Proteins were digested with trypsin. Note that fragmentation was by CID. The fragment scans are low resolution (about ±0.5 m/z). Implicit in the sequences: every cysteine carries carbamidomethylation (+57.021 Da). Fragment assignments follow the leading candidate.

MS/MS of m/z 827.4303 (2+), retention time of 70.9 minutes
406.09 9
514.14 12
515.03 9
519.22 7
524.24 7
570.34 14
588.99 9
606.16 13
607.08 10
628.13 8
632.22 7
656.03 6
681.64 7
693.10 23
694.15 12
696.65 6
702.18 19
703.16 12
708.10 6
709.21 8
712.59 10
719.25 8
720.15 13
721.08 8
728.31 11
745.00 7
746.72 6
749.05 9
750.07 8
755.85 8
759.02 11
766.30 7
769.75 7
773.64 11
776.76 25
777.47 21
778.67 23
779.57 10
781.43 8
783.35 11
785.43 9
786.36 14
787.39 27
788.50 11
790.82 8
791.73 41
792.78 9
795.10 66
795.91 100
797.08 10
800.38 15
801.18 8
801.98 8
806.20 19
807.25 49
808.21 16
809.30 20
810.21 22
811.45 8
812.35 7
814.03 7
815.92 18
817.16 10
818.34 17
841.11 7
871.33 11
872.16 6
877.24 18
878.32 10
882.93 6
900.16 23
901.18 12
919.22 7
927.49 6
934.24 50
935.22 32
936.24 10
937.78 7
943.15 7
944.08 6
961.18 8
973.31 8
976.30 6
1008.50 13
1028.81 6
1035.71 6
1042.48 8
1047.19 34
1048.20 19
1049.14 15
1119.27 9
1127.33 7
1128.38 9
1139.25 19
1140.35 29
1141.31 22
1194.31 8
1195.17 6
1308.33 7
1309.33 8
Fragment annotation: 406.09 y4, 519.22 y5 +L, 606.16 y6 +S, 693.10 y7 +S, 806.20 y8 +L, 877.24 y9 +A, 934.24 y10 +G, 1047.19 y11 +L, 524.24 y11^2+, 728.31 y15^2+, 776.76 y16^2+ +P, 720.15 b7, 961.18 b10 +GAL, 588.99 b6-18, 702.18 b7-18, 759.02 b8-18, 943.15 b10-18, 818.34 prec-18^2+, 694.15 y7 isotope, 878.32 y9 isotope, 935.22 y10 isotope
Leading candidate: TPM[Oxidation]GGFLGALSSLSATK (99%)
Chemical formula: C72H120N18O24S; Calculated mass: 1652.8444 Da; Cleavages seen: 10 of 16; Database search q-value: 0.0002; Precursor neutral mass: 1652.846 Da; Order not fixed by the main ion series: M3-F6, S14-K17